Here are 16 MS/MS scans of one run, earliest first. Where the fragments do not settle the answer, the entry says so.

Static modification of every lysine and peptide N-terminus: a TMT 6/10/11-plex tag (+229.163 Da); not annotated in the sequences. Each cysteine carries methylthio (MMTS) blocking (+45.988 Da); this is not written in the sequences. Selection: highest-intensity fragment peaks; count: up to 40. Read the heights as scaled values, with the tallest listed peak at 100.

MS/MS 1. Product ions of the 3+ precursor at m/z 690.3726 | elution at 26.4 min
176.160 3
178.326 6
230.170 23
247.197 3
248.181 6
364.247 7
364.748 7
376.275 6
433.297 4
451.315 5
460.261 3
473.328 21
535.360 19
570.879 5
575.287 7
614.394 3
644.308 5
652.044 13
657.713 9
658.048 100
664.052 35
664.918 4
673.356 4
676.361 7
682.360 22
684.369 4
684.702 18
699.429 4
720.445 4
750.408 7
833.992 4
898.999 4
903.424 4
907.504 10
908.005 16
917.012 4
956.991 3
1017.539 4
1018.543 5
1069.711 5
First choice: TENS[Phospho]TSAPAAKPK
Chance of being right: 0.70
Next best: TENST[Phospho]SAPAAKPK (confidence 0.25); TENSTS[Phospho]APAAKPK (confidence 0.05)
Localization is not certain.
Neutral mass: 2068.096 Da
Fragment ions (top candidate): 230.170 tag ion | 473.328 y2 | 535.360 y6²⁺ | 684.702 parent-NH3³⁺ | 376.275 y1 | 451.315 y4²⁺ | 570.879 y7²⁺ | 1069.711 y6 | 664.918 y9²⁺ | 699.429 y10-H3PO4²⁺ | 614.394 y8²⁺ | 460.261 b2

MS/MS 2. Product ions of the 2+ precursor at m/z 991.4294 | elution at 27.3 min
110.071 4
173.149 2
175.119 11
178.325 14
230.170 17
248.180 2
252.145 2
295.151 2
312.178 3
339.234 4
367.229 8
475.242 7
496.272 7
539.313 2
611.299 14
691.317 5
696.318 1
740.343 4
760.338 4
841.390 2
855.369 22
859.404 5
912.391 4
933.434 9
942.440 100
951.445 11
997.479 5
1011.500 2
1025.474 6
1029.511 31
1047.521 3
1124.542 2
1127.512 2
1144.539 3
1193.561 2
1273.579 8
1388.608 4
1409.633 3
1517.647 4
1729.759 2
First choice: HEDEDGIVS[Phospho]SEYHR
Chance of being right: 0.98
Molecular formula: C77[13C]4H122N22[15N]O33P | Neutral mass: 1980.844 Da
Fragment ions: 942.440 parent-H3PO4²⁺ | 1029.511 y9-H3PO4 | 855.369 b5 | 230.170 tag ion | 611.299 b3 | 175.119 y1 | 367.229 b1 | 1273.579 y11-H3PO4 | 496.272 b2 | 475.242 y3 | 1025.474 b7 | 691.317 y5 | 859.404 y7-H3PO4 | 997.479 a7 | 912.391 b6 | 1388.608 y12-H3PO4 | 339.234 a1 | 760.338 y6-H3PO4 | 1517.647 y13-H3PO4 | 110.071 imm. H | 740.343 b4 | 1144.539 y10-H3PO4 | 312.178 y2 | 1409.633 b11-H3PO4 | 295.151 y2-NH3 | 1193.561 b9-H3PO4 | 1124.542 b8

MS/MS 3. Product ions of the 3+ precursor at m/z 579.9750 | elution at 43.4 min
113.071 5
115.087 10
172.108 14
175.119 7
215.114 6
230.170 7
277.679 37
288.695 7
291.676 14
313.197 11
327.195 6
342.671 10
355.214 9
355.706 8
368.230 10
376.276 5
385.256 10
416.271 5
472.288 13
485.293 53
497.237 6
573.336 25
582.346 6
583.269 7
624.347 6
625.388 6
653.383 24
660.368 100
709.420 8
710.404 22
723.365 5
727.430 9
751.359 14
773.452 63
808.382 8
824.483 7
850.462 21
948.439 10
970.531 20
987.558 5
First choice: SVS[Phospho]PAGRISTSPIR at M+1
Chance of being right: 0.95
Next best: S[Phospho]VSPAGRISTSPIR at M+1 (confidence 0.05)
Localization is not certain.
Molecular formula: C68[13C]4H127N21[15N]O25P | Neutral mass: 1736.903 Da (M+1 peak)
Fragment ions (top candidate): 660.368 y6 | 773.452 y7 | 485.293 b3-H3PO4 | 573.336 y5 | 653.383 b5-H3PO4 | 710.404 b6-H3PO4 | 751.359 b5 | 472.288 y4 | 368.230 y3-NH3 | 385.256 y3 | 808.382 b6 | 583.269 b3 | 230.170 tag ion | 175.119 y1 | 582.346 b4-H3PO4 | 416.271 b2 | 723.365 a5

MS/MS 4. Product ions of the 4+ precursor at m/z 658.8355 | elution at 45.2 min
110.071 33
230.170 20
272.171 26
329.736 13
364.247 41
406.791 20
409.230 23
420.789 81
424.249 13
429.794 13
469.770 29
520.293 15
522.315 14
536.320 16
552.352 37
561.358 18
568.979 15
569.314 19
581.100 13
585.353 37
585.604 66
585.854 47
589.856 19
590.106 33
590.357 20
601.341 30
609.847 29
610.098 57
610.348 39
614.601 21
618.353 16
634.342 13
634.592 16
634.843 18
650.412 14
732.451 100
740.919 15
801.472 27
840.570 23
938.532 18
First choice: AKS[Phospho]LPPS[Phospho]PVTHS[Phospho]PLLHPR
Chance of being right: 0.85
Molecular formula: C104[13C]8H187N28[15N]2O36P3 | Neutral mass: 2631.313 Da
Fragment ions: 732.451 y6 | 420.789 b4-H3PO4²⁺ | 364.247 b3-H3PO4²⁺ | 110.071 imm. H | 601.341 b7-H3PO4²⁺ | 801.472 y7-H3PO4 | 272.171 y2 | 409.230 y3 | 840.570 b4-H3PO4 | 230.170 tag ion | 634.843 parent-H3PO4⁴⁺ 13C2 | 634.592 parent-H3PO4⁴⁺ 13C | 618.353 y11-H3PO4²⁺ | 520.293 y9-H3PO4²⁺ | 522.315 y4 | 634.342 parent-H3PO4⁴⁺ | 329.736 b2²⁺

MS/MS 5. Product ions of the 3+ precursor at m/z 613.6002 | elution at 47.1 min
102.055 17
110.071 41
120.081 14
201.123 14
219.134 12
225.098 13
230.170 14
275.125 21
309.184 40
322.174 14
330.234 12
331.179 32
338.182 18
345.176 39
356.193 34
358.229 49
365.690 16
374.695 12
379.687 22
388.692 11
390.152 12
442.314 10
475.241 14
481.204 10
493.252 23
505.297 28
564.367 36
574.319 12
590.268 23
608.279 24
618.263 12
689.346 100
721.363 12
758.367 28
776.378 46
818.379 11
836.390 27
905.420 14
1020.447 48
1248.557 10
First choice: GAFS[Phospho]DSEDIDHHSL
Chance of being right: 0.95
Molecular formula: C72[13C]4H113N19[15N]O31P | Neutral mass: 1837.779 Da
Fragment ions: 689.346 b5-H3PO4 | 358.229 b2 | 1020.447 b8-H3PO4 | 776.378 b6-H3PO4 | 110.071 imm. H | 356.193 y3 | 505.297 b3 | 836.390 y7 | 608.279 y5 | 590.268 y5-H2O | 493.252 y4 | 275.125 int(HH) | 338.182 y3-H2O | 102.055 imm. E | 475.241 y4-H2O | 120.081 imm. F | 230.170 tag ion | 905.420 b7-H3PO4 | 201.123 y2-H2O | 225.098 int(HS) | 721.363 y6 | 574.319 b4-H3PO4 | 219.134 y2 | 390.152 int(DHH) | 330.234 a2 | 818.379 y7-H2O | 481.204 int(DIDH) | 1248.557 b10-H3PO4

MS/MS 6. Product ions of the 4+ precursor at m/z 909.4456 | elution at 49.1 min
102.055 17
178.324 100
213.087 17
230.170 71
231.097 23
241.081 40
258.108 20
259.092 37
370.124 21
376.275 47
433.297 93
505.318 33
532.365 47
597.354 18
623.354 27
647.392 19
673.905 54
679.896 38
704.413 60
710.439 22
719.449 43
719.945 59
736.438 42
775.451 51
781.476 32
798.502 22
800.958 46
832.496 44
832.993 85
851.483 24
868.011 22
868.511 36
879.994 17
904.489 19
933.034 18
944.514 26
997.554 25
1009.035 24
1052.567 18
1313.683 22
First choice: TKQPANM[Oxidation]ILETGQ[Deamidated]ES[Phospho]ETTSEEAGDVGK
Chance of being right: 0.75
Next best: TKQPANM[Oxidation]ILETGQES[Phospho]ETTSEEAGDVGK at M+1 (confidence 0.05)
The extra dalton could be deamidation or an isotope peak.
Neutral mass: 3633.753 Da
Fragment ions (top candidate): 433.297 y2 | 230.170 tag ion | 704.413 y5 | 775.451 y6 | 376.275 y1 | 532.365 y3 | 800.958 b10²⁺ | 736.438 b9²⁺ | 679.896 b8²⁺ | 623.354 b7²⁺ | 944.514 b13²⁺ | 1009.035 b14²⁺ | 851.483 b11²⁺ | 258.108 int(EAG) | 647.392 y4 | 904.489 y7 | 879.994 b12²⁺ | 102.055 imm. E

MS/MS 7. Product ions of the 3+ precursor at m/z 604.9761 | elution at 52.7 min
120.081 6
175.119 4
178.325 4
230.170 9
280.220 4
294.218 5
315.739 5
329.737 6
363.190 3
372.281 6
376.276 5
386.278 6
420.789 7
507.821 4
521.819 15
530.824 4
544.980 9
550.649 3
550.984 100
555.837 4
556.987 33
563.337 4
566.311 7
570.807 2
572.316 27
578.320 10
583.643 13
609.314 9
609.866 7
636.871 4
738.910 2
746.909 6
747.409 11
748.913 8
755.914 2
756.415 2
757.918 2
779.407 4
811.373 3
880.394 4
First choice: KAIS[Phospho]SDM[Oxidation]FFGR
Chance of being right: 0.90
Next best: KAISS[Phospho]DM[Oxidation]FFGR (confidence 0.10)
Localization is not certain.
Molecular formula: C72[13C]8H128N17[15N]2O24PS | Neutral mass: 1811.906 Da
Fragment ions (top candidate): 572.316 parent-H3PO4³⁺ | 521.819 b6-H3PO4²⁺ | 583.643 parent-CH4SO³⁺ | 230.170 tag ion | 609.314 y5-CH4SO | 420.789 b4-H3PO4²⁺ | 329.737 b2²⁺ | 386.278 b3²⁺ | 120.081 imm. F | 294.218 b1²⁺ | 175.119 y1 | 811.373 y7-CH4SO | 570.807 b6²⁺

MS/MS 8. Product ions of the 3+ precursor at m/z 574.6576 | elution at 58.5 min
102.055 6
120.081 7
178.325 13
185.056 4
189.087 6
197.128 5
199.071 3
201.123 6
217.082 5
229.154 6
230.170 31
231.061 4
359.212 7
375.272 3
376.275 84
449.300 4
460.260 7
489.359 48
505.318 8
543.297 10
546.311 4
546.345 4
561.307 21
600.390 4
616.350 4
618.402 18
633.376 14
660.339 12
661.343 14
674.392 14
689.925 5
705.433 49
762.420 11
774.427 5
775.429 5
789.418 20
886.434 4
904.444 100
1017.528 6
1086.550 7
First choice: ETTLDDISQ[Deamidated]IK
Chance of being right: 0.99
Molecular formula: C69[13C]8H130N14[15N]2O27 | Neutral mass: 1720.951 Da
Fragment ions: 904.444 b6 | 376.275 y1 | 705.433 y4 | 489.359 y2 | 230.170 tag ion | 561.307 b3 | 789.418 b5 | 618.402 y3 | 674.392 b4 | 543.297 b3-H2O | 460.260 b2 | 359.212 b1 | 1086.550 b8-H2O | 102.055 imm. E | 1017.528 b7 | 189.087 int(SQ[Deamidated]-CO) | 201.123 int(IS) | 217.082 int(SQ[Deamidated]) | 886.434 b6-H2O | 231.061 int(DD) | 600.390 y3-H2O | 199.071 int(SQ[Deamidated]-H2O)

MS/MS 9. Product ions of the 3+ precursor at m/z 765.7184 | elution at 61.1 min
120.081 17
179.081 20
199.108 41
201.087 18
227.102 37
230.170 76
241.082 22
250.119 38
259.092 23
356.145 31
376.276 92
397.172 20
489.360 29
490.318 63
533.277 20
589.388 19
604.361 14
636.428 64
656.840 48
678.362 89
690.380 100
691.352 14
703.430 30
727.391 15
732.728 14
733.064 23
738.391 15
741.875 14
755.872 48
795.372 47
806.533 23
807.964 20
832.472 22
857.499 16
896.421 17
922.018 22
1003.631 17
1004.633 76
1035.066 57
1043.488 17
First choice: STDFDTFLRCENVNK at M+2
Chance of being right: 0.99
Molecular formula: C93[13C]8H159N23[15N]2O31S2 | Neutral mass: 2294.133 Da (M+2 peak)
Fragment ions: 376.276 y1 | 230.170 tag ion | 490.318 y2 | 656.840 b9²⁺ | 795.372 b5 | 703.430 y4 | 832.472 y5 | 533.277 b3 | 589.388 y3 | 120.081 imm. F | 1043.488 b7 | 896.421 b6

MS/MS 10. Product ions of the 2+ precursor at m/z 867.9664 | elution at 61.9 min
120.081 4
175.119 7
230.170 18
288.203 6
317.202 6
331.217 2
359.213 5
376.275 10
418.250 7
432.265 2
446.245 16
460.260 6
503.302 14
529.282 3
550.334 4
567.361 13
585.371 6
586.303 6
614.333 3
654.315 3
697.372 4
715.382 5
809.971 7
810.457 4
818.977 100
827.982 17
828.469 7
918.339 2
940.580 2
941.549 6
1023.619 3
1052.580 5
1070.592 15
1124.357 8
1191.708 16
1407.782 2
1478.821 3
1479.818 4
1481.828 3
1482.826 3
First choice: SEPATLLQ[Deamidated]PVT[Phospho]IR
Chance of being right: 0.90
Molecular formula: C71[13C]4H129N17[15N]O26P | Neutral mass: 1733.918 Da
Fragment ions: 818.977 parent-H3PO4²⁺ | 230.170 tag ion | 446.245 b2 | 1191.708 y11-H3PO4 | 1070.592 b8 | 567.361 y5-H3PO4 | 828.469 b6 | 175.119 y1 | 418.250 a2 | 288.203 y2 | 317.202 b1 | 941.549 b7 | 715.382 b5 | 1052.580 b8-H2O | 697.372 b5-H2O | 810.457 b6-H2O | 614.333 b4 | 1023.619 y9-H3PO4

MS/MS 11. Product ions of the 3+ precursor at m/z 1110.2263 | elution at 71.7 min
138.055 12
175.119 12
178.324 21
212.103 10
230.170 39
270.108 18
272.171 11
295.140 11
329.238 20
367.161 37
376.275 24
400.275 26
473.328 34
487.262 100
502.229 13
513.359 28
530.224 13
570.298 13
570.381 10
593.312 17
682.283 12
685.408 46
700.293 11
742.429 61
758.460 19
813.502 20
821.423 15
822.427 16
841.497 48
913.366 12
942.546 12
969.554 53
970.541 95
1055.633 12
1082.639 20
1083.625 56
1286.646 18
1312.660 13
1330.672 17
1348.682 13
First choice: VALGDGVQLPPGDYSTTPGGTLFSTT[Phospho]PGGTR
Chance of being right: 0.65
Next best: VALGDGVQLPPGDYSTT[Phospho]PGGTLFSTTPGGTR (confidence 0.05); VALGDGVQLPPGDY[Phospho]STTPGGTLFSTTPGGTR (confidence 0.05)
Localization is not certain.
Neutral mass: 3327.657 Da
Fragment ions (top candidate): 487.262 y5 | 742.429 b6 | 969.554 b8 | 841.497 b7 | 685.408 b5 | 230.170 tag ion | 367.161 int(PPGD) | 513.359 b3 | 400.275 b2 | 1082.639 b9 | 329.238 b1 | 813.502 a7 | 270.108 int(PGD) | 1330.672 y14-H3PO4 | 530.224 int(PPGDY) | 570.298 y6-H3PO4 | 175.119 y1 | 212.103 int(PGG) | 570.381 b4

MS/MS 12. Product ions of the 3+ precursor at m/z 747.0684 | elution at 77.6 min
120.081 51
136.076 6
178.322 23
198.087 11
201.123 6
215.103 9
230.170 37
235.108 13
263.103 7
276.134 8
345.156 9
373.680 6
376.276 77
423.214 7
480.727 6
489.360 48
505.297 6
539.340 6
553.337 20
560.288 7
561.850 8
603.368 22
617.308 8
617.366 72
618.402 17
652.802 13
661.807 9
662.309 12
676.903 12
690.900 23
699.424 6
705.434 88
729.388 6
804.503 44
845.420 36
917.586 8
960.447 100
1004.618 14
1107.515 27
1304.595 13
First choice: DQSGEVDFQSLVSQ[Deamidated]LK
Chance of being right: 0.99
Molecular formula: C92[13C]8H161N21[15N]2O34 | Neutral mass: 2238.183 Da
Fragment ions: 960.447 b7 | 705.434 y4 | 376.276 y1 | 120.081 imm. F | 489.360 y2 | 804.503 y5 | 230.170 tag ion | 845.420 b6 | 1107.515 b8 | 618.402 y3 | 1004.618 y7 | 1304.595 b10-H2O | 235.108 int(DF-CO) | 215.103 int(VD) | 276.134 int(FQ) | 617.308 b4 | 917.586 y6 | 560.288 b3 | 263.103 int(DF) | 201.123 int(SL)

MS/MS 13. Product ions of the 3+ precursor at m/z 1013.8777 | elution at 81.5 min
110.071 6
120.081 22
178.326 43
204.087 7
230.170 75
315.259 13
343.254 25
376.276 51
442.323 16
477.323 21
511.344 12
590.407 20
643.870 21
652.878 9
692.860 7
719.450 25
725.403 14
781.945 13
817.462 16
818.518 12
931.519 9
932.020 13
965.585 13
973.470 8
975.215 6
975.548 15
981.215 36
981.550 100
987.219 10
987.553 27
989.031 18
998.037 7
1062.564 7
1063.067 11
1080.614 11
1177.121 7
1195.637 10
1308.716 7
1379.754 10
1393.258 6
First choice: LVSSESKN[Deamidated]Y[Phospho]IALDDFVELTK
Chance of being right: 0.40
Next best: LVS[Phospho]SESKNYIALDDFVELTK at M+1 (confidence 0.35); LVSS[Phospho]ESKNYIALDDFVELTK at M+1 (confidence 0.05)
Neutral mass: 3038.611 Da
Fragment ions (top candidate): 981.550 parent-H3PO4³⁺ 13C | 230.170 tag ion | 376.276 y1 | 981.215 parent-H3PO4³⁺ | 719.450 y4 | 343.254 b1 | 120.081 imm. F | 643.870 b8-H2O²⁺ | 477.323 y2 | 590.407 y3 | 442.323 b2 | 965.585 y6 | 315.259 a1 | 511.344 b3-H2O | 818.518 y5 | 1080.614 y7 | 1195.637 y8 | 1379.754 y10 | 652.878 b8²⁺ | 1308.716 y9

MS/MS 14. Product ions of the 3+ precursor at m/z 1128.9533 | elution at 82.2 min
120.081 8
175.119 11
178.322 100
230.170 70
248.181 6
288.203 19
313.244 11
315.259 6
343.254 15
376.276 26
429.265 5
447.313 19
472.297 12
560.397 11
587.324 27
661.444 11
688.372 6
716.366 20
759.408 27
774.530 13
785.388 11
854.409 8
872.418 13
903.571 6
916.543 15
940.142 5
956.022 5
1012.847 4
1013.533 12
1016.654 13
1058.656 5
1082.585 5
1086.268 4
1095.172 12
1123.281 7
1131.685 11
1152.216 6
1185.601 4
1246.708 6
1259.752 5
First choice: LEDECSELKKDIDDLELTLAK at M+2
Chance of being right: 0.99
Molecular formula: C136[13C]16H256N28[15N]4O48S2 | Neutral mass: 3383.838 Da (M+2 peak)
Fragment ions: 230.170 tag ion | 587.324 b3 | 376.276 y1 | 716.366 b4 | 447.313 y2 | 343.254 b1 | 916.543 y12²⁺ | 1016.654 y7 | 774.530 y5 | 472.297 b2 | 1095.172 y13²⁺ | 661.444 y4 | 1131.685 y8 | 560.397 y3 | 688.372 a4 | 903.571 y6 | 1246.708 y9 | 315.259 a1 | 1259.752 y16²⁺

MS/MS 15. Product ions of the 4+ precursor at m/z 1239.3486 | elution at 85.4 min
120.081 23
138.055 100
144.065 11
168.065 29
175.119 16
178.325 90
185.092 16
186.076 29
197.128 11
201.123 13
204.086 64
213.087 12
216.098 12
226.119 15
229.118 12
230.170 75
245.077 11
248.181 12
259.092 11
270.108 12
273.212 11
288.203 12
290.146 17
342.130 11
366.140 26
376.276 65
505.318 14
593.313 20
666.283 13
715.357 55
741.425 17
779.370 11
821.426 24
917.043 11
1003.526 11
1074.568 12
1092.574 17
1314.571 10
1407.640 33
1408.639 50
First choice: NENGAPEDEENFEEAIKNVNTALNTTQIPSSIEDIFNDDR at M+3
Chance of being right: 0.20
Next best: NENGAPEDEENFEEAIKNVN[Deamidated]TALNTTQIPSSIEDIFNDDR at M+2 (confidence 0.10); NENGAPEDEENFEEAIKN[Deamidated]VNTALNTTQIPSSIEDIFNDDR at M+2 (confidence 0.10); NENGAPEDEENFEEAIKNVNTALN[Deamidated]TTQIPSSIEDIFNDDR at M+2 (confidence 0.10)
The extra dalton could be deamidation or an isotope peak.
Neutral mass: 4953.365 Da (M+3 peak)
Fragment ions (top candidate): 230.170 tag ion | 715.357 b5 | 1408.639 y12 13C | 1407.640 y12 | 120.081 imm. F | 290.146 y2 | 175.119 y1 | 666.283 y5 | 779.370 y6 | 1314.571 b10

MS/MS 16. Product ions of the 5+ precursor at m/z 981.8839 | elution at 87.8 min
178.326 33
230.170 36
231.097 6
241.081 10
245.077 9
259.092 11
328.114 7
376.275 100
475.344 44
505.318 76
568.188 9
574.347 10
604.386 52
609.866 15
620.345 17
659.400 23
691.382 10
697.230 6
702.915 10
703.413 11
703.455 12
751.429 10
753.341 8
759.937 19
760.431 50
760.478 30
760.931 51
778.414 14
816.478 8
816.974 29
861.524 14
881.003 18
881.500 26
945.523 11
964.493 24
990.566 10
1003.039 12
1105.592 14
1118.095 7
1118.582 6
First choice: FKVQGEAVSN[Deamidated]IQENTQTPTVQEES[Phospho]EEEEVDETGVEVK at M+1
Chance of being right: 0.40
Next best: FKVQGEAVSNIQENTQT[Phospho]PTVQEESEEEEVDETGVEVK at M+2 (confidence 0.15); FKVQGEAVSNIQ[Deamidated]ENTQTPTVQEES[Phospho]EEEEVDETGVEVK at M+1 (confidence 0.10); FKVQGEAVSNIQENTQTPTVQEES[Phospho]EEEEVDETGVEVK at M+2 (confidence 0.05)
Neutral mass: 4904.383 Da (M+1 peak)
Fragment ions (top candidate): 376.275 y1 | 604.386 y3 | 760.931 b10²⁺ 13C | 760.431 b10²⁺ | 475.344 y2 | 230.170 tag ion | 760.478 y5 | 816.974 b11²⁺ | 881.500 b12²⁺ 13C | 659.400 b8²⁺ | 881.003 b12²⁺ | 609.866 b7²⁺ | 1105.592 y8 | 861.524 y6 | 703.455 y4 | 945.523 b13²⁺ | 259.092 int(EE) | 703.413 b9²⁺ 13C | 241.081 int(EE-H2O) | 990.566 y7 | 751.429 b10-H2O²⁺ | 702.915 b9²⁺ | 574.347 b6²⁺ | 245.077 int(DE) | 231.097 int(ET)

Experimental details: Material from Mus musculus was analysed. Sample conditions: strain: C57BL/6J; material: quadriceps muscle; extract: TiO2 phosphopeptide enrichment (acetyl-lysine flow-through); sex: male; mixed groups: young, aged, aged + Corylin, pooled reference. The peptides come from proteins digested with trypsin. Data acquired on Orbitrap Fusion Lumos.